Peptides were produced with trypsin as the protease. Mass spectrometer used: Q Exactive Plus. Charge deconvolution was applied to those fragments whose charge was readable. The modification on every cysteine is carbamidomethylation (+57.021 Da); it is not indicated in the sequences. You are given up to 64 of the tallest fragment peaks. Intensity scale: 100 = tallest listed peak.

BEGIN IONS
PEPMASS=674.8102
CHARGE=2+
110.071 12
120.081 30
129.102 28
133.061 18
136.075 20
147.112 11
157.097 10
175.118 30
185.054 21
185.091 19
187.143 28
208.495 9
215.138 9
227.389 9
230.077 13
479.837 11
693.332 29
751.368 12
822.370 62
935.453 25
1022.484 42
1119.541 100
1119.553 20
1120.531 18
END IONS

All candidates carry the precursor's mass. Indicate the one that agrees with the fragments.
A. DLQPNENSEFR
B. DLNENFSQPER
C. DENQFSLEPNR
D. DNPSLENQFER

DNPSLENQFER, option D. The number of matched b and y ions is 1 for A, 1 for B, 1 for C and 7 for D.

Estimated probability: 99%
Peak labels:
1119.54	y9
822.37	y6
1022.48	y8
120.08	F immonium
175.12	y1
693.33	y5
935.45	y7
185.09	int PS
230.08	b2
157.10	int PS-CO